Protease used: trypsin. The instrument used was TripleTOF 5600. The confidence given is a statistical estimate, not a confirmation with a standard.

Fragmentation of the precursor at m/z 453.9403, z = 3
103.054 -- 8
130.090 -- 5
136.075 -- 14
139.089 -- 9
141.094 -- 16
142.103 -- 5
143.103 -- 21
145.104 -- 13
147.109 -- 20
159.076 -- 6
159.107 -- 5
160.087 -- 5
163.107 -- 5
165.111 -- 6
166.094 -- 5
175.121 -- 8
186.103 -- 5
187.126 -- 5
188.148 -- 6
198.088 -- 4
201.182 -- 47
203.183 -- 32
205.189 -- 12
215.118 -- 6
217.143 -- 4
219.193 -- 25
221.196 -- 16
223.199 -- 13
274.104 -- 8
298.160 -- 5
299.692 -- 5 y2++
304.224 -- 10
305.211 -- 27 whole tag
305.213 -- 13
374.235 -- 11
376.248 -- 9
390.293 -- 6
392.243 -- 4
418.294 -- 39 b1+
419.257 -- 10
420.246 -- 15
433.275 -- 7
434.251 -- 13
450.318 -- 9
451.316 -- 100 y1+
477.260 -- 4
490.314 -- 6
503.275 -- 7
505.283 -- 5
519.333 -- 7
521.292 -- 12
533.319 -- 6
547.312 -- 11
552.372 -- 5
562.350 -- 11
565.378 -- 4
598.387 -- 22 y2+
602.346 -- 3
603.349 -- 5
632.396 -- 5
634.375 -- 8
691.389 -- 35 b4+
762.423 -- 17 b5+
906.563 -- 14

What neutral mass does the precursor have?
1358.799 Da = 3 × (m/z − 1.00728).

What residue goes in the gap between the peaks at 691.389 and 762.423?
The spacing of 71.034 matches alanine (A), whose residue mass is 71.037.

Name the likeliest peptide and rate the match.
{"(itraq8)-ITGDAFK(itraq8)": 0.85}

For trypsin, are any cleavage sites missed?
No missed cleavages.

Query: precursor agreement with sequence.
Calculated m/z: 453.9413; error: -2.1 ppm.

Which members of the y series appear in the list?
y1 and y2.

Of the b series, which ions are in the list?
b1, b4 and b5.